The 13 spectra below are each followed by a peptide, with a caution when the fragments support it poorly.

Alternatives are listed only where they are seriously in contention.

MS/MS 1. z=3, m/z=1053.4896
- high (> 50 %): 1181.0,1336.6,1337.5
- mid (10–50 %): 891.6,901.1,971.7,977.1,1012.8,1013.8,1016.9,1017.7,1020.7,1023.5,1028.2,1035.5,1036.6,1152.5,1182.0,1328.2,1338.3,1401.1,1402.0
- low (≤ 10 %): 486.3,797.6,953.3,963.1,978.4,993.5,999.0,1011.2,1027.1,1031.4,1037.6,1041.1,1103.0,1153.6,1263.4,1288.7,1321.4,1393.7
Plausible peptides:
- DLQEPTIGTMEPAEVEDGTPETEKPAEDK picked at isotope +2, probability 60%
Peaks accounted for:
ion	m/z
b4+	486.3
b15-H2O++ or b7+	797.6
y18++	971.7
y27+++	977.1
y19-H2O++	1027.1
y19++	1035.5
y21++	1152.5
y22++	1181.0
y25++	1336.6
y26++	1401.1

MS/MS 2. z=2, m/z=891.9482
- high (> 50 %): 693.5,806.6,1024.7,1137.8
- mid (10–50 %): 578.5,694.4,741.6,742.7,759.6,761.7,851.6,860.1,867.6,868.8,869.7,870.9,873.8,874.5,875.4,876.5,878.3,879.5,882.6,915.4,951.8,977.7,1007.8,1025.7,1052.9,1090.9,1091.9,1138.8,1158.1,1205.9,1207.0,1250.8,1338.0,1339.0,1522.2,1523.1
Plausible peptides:
- LGQFSLLW[Dioxidation]IDQM[Oxidation]QR, probability 90%
Calculated mass: 1781.8771 Da
Precursor mass error: +2.7 ppm
Peaks accounted for:
ion	m/z
y4+	578.5
y5+	693.5
y5+ isotope	694.4
b7-H2O+	741.6
b7+	759.6
y6+	806.6
b8+	977.7
y7+	1024.7
y7+ isotope	1025.7
b9+	1090.9
b9+ isotope	1091.9
y8+	1137.8
y8+ isotope	1138.8
b10+	1205.9
y9+	1250.8
y10+	1338.0
y10+ isotope	1339.0

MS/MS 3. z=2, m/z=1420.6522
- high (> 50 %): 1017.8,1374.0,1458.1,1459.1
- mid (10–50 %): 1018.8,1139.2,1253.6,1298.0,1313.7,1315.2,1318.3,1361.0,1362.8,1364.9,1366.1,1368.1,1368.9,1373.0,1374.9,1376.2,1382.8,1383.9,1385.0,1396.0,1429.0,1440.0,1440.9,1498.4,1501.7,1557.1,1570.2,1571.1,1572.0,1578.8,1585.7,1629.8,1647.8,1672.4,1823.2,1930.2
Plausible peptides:
- AFEEQYGGEEELPQTNPGFNNPPFK picked at isotope +1, probability 60%
Peaks accounted for:
ion	m/z
y9+	1017.8
y9+ isotope	1018.8
y12+	1361.0
b12-H2O+	1364.9
b12+	1382.8
b12+ isotope	1383.9
y13-H2O+	1440.0
y13-H2O+ isotope	1440.9
y13+	1458.1
y13+ isotope	1459.1
y14+	1571.1
y14+ isotope	1572.0
b16+	1823.2

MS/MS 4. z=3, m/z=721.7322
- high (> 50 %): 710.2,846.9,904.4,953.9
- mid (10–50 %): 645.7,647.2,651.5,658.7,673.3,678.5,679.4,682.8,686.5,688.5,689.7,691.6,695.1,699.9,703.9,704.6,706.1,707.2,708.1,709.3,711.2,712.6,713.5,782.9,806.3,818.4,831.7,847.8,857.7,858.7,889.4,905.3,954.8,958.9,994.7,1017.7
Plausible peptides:
- EKVNGATVN[Deamidated]VGVHPSNVVITK, probability 70%
- EKVN[Deamidated]GATVNVGVHPSNVVITK, probability 10%
- EKVNGATVNVGVHPSN[Deamidated]VVITK, probability 10%
These differ only in where the modification sits.
Organism: Selaginella moellendorffii
Peaks accounted for (first sequence):
ion	m/z
y6+ or b20+++	673.3
y15++	782.9
y16++	818.4
y17++	846.9
y8+	857.7
y8+ isotope	858.7
y18++	904.4
y19++	953.9
y9+	994.7
y20++	1017.7

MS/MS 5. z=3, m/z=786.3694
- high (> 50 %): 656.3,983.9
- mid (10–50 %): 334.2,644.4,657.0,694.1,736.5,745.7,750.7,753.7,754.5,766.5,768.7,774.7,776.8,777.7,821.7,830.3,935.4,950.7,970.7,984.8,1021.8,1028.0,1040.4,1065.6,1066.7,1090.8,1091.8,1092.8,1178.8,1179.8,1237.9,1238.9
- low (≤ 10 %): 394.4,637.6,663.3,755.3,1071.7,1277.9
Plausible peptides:
- DGLHW[Dioxidation]GAIAGLYTGM[Oxidation]EYGIER, probability 30%
Peaks accounted for:
ion	m/z
y6+	766.5
y15++	830.3
b9-H2O+	935.4
y8+ or b18++	970.7
y9+	1071.7

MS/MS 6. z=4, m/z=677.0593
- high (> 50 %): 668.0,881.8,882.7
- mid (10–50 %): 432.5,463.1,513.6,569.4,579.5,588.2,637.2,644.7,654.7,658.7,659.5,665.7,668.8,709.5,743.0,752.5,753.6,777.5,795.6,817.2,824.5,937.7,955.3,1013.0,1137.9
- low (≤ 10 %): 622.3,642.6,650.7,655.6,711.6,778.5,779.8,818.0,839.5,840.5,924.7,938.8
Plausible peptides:
- LSQAEHVEHDELDEEFDTFPTSK picked at isotope +2, probability 90%
Calculated mass: 2702.1984 Da
Organism: Selaginella moellendorffii
Peaks accounted for:
ion	m/z
y4+	432.5
y5+	579.5
b15+++	588.2
y11++	658.7
b13++	752.5
y7-H2O+	777.5
y7-H2O+ isotope	778.5
y13++	779.8
y7+	795.6
b14++	817.2
b21+++	824.5
b15++	881.8
b16++	955.3

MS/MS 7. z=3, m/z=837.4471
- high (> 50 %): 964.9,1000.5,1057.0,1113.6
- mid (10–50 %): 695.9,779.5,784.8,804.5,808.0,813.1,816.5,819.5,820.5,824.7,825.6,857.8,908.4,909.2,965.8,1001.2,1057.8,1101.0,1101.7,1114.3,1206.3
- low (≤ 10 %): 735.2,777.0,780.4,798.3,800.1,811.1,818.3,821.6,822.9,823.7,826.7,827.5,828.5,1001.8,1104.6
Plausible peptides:
- VGQIIAITVEEQGDIDKFKDYK picked at isotope +1, probability 45%
- VGQIIAITVEEQ[Deamidated]GDIDKFKDYK, probability 40%
Either deamidation, or the instrument picked a heavier isotope.
Organism: Selaginella moellendorffii
Peaks accounted for (first sequence):
ion	m/z
y13++	808.0
y6+	828.5
y14++	857.8
y15++	908.4
y16++	964.9
y17++	1000.5
y18++	1057.0
b20++	1101.0
y19++	1113.6

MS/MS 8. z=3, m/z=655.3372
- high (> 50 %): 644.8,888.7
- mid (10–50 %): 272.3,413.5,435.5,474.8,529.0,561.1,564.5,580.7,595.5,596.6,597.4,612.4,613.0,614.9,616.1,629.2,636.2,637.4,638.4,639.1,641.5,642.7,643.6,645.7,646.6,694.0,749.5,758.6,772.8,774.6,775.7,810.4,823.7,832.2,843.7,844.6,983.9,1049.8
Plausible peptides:
- LTAFDLIQFAAQDEQPR picked at isotope +1, probability 70%
Peaks accounted for:
ion	m/z
y2+	272.3
b10++	561.1
y10++	595.5
y5+	644.8
y5+ isotope	645.7
y6+	772.8
b7+	774.6
y7+	843.7
y7+ isotope	844.6
b9+	1049.8

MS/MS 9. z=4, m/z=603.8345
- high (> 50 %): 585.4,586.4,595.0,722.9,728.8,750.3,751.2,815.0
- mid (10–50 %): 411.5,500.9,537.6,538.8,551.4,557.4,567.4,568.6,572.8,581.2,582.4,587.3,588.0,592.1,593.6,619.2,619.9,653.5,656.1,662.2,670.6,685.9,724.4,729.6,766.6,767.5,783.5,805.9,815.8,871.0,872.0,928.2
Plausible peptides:
- LNEAELIEPLVHAIVTNLEHR picked at isotope +2, probability 70%
Peaks accounted for:
ion	m/z
b5+	557.4
y15+++	581.2
y19+++	728.8
y13++	750.3
y20+++ or b7-NH3+	766.6
b7+	783.5
y15++	871.0
b16++	872.0

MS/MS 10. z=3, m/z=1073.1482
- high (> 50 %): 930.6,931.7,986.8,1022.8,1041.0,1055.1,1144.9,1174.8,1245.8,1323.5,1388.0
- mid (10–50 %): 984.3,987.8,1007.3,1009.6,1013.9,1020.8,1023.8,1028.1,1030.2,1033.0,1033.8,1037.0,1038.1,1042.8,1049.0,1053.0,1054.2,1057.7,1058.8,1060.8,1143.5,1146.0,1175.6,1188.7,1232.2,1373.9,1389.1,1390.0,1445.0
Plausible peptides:
- EPAATTEDDKALETEAVAQ[Deamidated]ADEPMEEPAEK picked at isotope +1, probability 55%
- EPAATTEDDKALETEAVAQADEPMEEPAEK picked at isotope +2, probability 5%
Either deamidation, or the instrument picked a heavier isotope.
Peaks accounted for (first sequence):
ion	m/z
y8+ or b9+	930.6
b19++	986.8
y29+++	1030.2
y10+	1174.8
y11+	1245.8

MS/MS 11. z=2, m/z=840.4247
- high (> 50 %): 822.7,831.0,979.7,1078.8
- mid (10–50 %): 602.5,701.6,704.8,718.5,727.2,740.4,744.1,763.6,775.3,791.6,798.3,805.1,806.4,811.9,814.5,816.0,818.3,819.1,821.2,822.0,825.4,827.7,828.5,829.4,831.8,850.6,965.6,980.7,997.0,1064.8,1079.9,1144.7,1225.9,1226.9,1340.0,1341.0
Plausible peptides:
- ININFVESQW[Dioxidation]QAAK, probability 80%
Peaks accounted for:
ion	m/z
b5+	602.5
b6+	701.6
y12++	727.2
y6+	763.6
y13-H2O++	775.3
precursor-H2O++	831.0
y7+	850.6
y8+	979.7
y8+ isotope	980.7
y9+	1078.8
y9+ isotope	1079.9
y10+	1225.9
y10+ isotope	1226.9
y11+	1340.0
y11+ isotope	1341.0

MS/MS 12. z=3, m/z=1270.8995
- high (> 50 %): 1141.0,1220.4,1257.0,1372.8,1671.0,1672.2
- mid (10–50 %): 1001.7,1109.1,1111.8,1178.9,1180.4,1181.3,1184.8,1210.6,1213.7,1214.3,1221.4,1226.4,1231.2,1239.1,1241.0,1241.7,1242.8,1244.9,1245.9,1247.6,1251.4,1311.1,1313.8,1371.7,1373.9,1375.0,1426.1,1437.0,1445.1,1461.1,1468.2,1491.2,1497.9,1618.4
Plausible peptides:
- ISGDDVSELHYQYYPPESQASAPDVVEEQPM[Oxidation]QQG picked at isotope +1, probability 25%
Peaks accounted for:
ion	m/z
y12+	1372.8
y12+ isotope	1373.9
b25++	1375.0

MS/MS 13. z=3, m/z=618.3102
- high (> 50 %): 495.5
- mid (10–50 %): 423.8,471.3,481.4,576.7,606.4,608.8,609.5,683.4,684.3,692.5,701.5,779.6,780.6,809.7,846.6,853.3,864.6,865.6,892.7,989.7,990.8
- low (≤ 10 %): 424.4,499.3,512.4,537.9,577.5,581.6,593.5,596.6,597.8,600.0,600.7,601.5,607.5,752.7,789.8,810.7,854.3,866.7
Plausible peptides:
- HSEFISYPISVW[Dioxidation]VEK, probability 85%
Calculated mass: 1851.9043 Da
Precursor mass error: +2.4 ppm
Peaks accounted for:
ion	m/z
b8++	481.4
y8++	495.5
b9++	537.9
b10++	581.6
y4+	593.5
b6-H2O+	683.4
b6-H2O+ isotope	684.3
y5+	692.5
b6+	701.5
y6+	779.6
y6+ isotope	780.6
b13++	789.8
b7-H2O+	846.6
b7+	864.6
b7+ isotope	865.6
y7+	892.7
y8+	989.7
y8+ isotope	990.8

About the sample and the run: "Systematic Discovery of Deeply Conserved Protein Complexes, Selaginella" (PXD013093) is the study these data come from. The sample originates from Selaginella moellendorffii. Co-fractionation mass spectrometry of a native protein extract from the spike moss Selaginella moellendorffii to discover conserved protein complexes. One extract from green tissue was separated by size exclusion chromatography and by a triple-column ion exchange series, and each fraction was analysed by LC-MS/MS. Peptides were produced with trypsin as the protease. Instrument | Orbitrap Fusion Lumos. Fragment tolerance: 0.5 m/z.